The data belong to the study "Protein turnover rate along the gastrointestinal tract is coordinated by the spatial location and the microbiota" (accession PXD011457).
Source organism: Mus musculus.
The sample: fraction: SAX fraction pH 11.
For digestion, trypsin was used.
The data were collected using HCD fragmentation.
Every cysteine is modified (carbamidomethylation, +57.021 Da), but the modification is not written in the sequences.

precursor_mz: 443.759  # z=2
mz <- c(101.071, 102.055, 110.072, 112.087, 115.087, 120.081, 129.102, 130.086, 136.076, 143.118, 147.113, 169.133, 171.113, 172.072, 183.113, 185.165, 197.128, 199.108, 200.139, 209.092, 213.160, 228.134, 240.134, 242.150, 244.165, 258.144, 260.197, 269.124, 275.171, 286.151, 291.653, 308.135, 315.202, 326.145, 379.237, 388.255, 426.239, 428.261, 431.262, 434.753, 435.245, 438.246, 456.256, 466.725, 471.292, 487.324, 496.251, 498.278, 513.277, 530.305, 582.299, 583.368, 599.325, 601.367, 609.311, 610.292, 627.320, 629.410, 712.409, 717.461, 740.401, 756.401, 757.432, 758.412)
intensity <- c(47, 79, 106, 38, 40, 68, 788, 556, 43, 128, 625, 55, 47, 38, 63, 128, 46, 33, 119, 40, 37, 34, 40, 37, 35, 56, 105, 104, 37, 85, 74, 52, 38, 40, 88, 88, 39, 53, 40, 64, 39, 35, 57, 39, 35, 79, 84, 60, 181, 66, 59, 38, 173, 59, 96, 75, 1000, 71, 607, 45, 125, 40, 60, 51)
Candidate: ERGLGNLK
Assignment confidence: 0.99
Modified residues: none
Monoisotopic mass: 885.5032 Da
Share of listed intensity explained: 75%
Backbone bonds with an ion: 6 of 7
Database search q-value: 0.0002
Taxon: Mus musculus
Precursor neutral mass: 885.503 Da
Stretches of unproven order: G3-L4
Annotation:
102.055: a1
112.087: imm R-NH3
129.102: y1-H2O
130.086: y1-NH3
143.118: int. GL-CO
147.113: y1
171.113: int. GL
172.072: int. GN
200.139: int. NL-CO
228.134: int. NL
260.197: y2
269.124: b2-NH3
286.151: b2
326.145: b3-NH3
379.237: y7^2
428.261: a4
431.262: y4
434.753: precursor-H2O^2
435.245: precursor-NH3^2
438.246: b4-H2O
456.256: b4
496.251: b5-NH3
513.277: b5
599.325: a6
601.367: y6
609.311: b6-H2O
610.292: b6-NH3
627.320: b6
712.409: a7
740.401: b7